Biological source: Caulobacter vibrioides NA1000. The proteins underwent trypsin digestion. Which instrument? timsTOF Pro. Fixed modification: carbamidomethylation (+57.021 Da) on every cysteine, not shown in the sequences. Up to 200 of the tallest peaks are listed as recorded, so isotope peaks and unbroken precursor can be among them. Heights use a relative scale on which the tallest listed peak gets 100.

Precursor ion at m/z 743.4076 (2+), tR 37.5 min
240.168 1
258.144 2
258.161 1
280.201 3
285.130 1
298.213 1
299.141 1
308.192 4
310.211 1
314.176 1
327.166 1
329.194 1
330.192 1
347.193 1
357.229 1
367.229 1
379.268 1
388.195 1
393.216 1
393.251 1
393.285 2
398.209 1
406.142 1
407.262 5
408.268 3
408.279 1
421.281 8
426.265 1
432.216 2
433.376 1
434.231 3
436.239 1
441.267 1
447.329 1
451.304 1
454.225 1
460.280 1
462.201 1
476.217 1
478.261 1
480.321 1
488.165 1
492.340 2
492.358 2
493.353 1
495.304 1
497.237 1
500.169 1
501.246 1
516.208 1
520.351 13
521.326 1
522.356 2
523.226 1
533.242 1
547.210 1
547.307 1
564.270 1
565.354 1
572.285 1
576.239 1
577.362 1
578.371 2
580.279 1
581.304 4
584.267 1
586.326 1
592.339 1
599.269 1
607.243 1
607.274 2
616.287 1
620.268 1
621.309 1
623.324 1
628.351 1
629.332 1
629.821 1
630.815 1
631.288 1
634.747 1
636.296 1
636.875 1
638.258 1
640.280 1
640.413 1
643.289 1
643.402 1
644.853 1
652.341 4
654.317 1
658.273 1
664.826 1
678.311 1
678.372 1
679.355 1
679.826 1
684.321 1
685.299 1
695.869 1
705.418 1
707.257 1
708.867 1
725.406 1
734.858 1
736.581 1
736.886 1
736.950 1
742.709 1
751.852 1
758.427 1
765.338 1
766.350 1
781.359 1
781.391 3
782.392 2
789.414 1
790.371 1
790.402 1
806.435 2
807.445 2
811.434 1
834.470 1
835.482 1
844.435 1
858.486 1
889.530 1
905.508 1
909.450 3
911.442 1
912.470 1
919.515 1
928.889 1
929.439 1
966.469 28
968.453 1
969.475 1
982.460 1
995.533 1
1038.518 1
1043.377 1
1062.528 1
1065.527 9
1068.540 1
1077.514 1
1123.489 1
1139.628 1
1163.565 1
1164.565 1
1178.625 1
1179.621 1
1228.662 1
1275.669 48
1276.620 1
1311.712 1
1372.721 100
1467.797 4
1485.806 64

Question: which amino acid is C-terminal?
Arginine, i.e. R.

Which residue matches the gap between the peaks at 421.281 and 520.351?
Subtraction gives 99.070, which matches the residue mass of valine (V) (99.068).

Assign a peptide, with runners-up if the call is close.
LPPLVGQEAFSTAR (firm)

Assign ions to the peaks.
434.231 is y4; 581.304 is y5; 652.341 is y6; 781.391 is y7; 909.450 is y8; 966.469 is y9; 1065.527 is y10; 1178.625 is y11; 1275.669 is y12; 1372.721 is y13; 308.192 is b3; 421.281 is b4; 520.351 is b5; 577.362 is b6; 705.418 is b7; 834.470 is b8; 905.508 is b9; 1139.628 is b11; 1311.712 is b13; 329.194 is y3-H2O; 564.270 is y5-NH3; 629.332 is y12-H2O++; 629.821 is y12-NH3++; 280.201 is a3; 393.285 is a4; 1485.806 is p; 310.211 is int(PLV); 407.262 is int(PPLV); 476.217 is int(QEAF); 408.268 is int(PPLV) isotope; 782.392 is y7 isotope; 1179.621 is y11 isotope

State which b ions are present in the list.
b3, b4, b5, b6, b7, b8, b9, b11 and b13.

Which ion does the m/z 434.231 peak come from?
m/z 434.231 is y4: the last 4 residues (STAR), charge 1+.

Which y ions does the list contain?
y4, y5, y6, y7, y8, y9, y10, y11, y12 and y13.